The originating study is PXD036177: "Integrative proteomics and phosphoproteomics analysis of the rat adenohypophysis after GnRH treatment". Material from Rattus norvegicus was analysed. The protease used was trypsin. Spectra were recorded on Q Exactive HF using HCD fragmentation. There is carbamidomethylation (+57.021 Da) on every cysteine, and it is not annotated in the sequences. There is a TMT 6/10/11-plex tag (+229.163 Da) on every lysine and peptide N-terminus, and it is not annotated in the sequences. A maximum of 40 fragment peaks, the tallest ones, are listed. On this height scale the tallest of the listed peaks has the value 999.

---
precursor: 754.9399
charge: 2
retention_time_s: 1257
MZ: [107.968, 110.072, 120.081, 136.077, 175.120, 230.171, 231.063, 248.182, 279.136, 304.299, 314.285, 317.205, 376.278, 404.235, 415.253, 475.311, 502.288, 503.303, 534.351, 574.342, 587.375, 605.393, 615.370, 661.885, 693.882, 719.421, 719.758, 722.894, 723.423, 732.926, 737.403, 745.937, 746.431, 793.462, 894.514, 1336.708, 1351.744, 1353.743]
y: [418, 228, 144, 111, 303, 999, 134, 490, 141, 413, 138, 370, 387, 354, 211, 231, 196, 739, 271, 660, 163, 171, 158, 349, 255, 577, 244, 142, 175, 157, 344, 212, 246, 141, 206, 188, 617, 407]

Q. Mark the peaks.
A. y1 (376.278); y3 (534.351); y4 (605.393); y6 (793.462); y7 (894.514); b2 (415.253); b3 (502.288); b4 (615.370); y4-H2O (587.375); p-H2O 2+ (745.937); p-NH3 2+ (746.431); cleaved tag (230.171)

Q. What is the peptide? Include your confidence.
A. GQSLTSTAGTK - 99%

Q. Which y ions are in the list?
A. y1, y3, y4, y6 and y7.

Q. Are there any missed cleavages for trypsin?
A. No, none.

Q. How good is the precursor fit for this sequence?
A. Calculated m/z 754.9379 implies an error of +2.7 ppm.

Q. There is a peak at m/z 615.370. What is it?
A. m/z: 615.370 | Ion: b4 | Description: the first 4 residues (GQSL), charge 1+